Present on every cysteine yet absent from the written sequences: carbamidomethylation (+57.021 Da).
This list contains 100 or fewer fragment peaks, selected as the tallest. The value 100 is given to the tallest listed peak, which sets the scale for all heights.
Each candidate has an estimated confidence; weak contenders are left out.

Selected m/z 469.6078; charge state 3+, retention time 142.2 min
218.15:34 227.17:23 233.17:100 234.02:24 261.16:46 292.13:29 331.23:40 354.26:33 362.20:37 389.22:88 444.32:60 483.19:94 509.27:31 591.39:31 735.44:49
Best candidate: FLQPSVSGFLLAK
Confidence: high, 99%
Mods: none
Mass error: +3.3 ppm
Bonds covered: 7 of 12
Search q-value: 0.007
Protein: Phosphoglycerate kinase (THAPS_270304, B5YN92)
Protein positions: 205-217
Neutral mass: 1405.802 Da
Order taken from the database: F1-L2, P4-V6, S7-G8, A12-K13
Ion assignments: 218.15 = y2, 227.17 = internal LL, 233.17 = a2, 261.16 = b2, 292.13 = internal SGF, 331.23 = y3, 389.22 = b3, 444.32 = y4, 591.39 = y5, 735.44 = y7

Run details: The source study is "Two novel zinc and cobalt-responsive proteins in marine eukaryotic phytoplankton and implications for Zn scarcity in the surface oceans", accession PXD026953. The sample: organism: Thalassiosira pseudonana; strain: CCMP1335; material: whole cells; treatment: cobalt added (no zinc); time: log phase; medium: EDTA-buffered trace metal seawater medium. Protease used: trypsin. The data come from Q Exactive.